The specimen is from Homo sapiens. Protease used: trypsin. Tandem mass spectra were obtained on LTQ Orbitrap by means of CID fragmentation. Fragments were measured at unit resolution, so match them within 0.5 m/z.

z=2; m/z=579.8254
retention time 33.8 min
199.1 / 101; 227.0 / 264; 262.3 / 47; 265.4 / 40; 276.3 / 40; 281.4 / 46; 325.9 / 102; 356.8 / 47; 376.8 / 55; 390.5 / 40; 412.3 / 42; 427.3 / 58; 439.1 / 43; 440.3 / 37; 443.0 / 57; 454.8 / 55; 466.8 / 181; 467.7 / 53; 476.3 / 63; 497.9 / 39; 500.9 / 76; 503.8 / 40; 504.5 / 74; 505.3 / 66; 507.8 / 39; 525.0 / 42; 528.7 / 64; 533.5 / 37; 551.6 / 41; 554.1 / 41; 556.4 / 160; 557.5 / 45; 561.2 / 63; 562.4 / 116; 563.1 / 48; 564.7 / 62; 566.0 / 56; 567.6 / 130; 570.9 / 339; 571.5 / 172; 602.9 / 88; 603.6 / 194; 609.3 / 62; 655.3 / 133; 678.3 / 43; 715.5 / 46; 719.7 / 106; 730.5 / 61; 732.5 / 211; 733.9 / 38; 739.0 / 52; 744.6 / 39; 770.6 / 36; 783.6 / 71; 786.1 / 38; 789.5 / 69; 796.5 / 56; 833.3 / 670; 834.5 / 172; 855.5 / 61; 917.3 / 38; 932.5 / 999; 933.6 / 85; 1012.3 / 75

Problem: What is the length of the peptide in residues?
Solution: 10 amino acid residues.

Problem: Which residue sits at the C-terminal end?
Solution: Residue: lysine (K).

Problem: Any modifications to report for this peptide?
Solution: No modifications to list.

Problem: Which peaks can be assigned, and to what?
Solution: 732.5 is y6, 833.3 is y7, 932.5 is y8, 466.8 is y8++, 227.0 is b2, 325.9 is b3, 427.3 is b4, 556.4 is b5, 655.3 is b6, 199.1 is a2, 570.9 is parent-H2O++, 557.5 is b5 iso1, 834.5 is y7 iso1, 933.6 is y8 iso1

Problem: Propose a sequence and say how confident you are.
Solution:
  ILVTEVNNEK	firm, 99%

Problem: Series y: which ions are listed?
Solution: y6, y7 and y8.

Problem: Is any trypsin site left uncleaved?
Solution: There are none.

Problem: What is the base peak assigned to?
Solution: m/z 932.5 represents y8, namely the last 8 residues (VTEVNNEK), charge 1+.